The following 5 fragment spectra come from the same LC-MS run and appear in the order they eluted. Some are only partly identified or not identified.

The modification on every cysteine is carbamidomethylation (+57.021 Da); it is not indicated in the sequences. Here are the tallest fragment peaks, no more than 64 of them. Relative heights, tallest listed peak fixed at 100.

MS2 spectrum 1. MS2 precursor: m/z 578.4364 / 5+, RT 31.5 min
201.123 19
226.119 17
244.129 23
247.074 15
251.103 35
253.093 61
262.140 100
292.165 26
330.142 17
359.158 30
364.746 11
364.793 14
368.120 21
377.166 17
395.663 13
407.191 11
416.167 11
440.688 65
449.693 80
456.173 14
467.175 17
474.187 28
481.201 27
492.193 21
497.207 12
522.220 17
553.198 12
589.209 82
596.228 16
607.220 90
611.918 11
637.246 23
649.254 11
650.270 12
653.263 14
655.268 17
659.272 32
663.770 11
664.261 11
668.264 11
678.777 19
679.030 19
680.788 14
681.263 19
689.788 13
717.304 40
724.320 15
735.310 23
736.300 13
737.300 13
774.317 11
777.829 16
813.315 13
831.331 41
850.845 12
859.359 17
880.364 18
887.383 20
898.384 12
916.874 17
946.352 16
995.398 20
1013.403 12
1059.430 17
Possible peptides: unassigned

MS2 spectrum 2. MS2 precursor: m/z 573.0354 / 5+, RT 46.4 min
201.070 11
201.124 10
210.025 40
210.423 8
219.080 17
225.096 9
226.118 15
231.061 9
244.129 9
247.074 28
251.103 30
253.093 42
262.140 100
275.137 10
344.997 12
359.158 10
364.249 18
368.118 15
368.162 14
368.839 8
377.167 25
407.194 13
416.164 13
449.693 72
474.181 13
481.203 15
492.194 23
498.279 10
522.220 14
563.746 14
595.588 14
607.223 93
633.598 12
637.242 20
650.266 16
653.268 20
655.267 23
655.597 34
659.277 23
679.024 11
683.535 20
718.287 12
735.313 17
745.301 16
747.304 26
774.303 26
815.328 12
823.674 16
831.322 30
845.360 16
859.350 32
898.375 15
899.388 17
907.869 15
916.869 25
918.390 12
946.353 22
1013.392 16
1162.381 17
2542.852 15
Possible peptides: no peptide assigned

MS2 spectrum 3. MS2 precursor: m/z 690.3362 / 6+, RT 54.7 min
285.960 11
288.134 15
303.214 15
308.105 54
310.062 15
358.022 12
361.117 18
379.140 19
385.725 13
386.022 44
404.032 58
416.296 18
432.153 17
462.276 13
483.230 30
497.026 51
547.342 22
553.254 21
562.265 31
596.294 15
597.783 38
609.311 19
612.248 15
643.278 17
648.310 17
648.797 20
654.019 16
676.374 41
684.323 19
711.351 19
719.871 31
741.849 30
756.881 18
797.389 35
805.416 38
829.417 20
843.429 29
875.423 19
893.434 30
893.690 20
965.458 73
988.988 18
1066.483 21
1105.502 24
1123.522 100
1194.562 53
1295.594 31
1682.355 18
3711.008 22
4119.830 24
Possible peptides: unassigned

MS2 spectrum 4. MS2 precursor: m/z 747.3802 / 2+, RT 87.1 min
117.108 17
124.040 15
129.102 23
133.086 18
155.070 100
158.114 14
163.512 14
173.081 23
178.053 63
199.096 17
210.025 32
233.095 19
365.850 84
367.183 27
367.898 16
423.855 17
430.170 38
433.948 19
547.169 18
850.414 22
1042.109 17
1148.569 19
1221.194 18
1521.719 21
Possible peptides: {"MTIGQLIECIMGK": "highly likely"}
Chemical formula: C63H112N16O19S3
What each peak is:
129.102: y1-H2O
233.095: b2
850.414: y7
1148.569: y10

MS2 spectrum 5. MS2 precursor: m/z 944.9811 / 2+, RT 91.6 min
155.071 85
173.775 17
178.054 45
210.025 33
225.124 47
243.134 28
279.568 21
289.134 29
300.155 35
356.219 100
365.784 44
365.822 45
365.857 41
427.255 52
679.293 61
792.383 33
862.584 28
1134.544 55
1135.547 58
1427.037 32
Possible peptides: no confident match

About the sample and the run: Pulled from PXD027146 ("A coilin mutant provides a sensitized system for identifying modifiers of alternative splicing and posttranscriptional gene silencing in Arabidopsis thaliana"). The biological material was derived from Arabidopsis thaliana. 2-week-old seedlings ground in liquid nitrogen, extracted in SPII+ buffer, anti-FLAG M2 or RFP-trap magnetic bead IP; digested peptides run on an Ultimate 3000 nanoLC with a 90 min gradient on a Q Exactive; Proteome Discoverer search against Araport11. Sample details: strain: Col-0; material: seedlings; time: 2 weeks old. Protein cleavage by trypsin. Fragmentation by HCD; spectra measured on Q Exactive.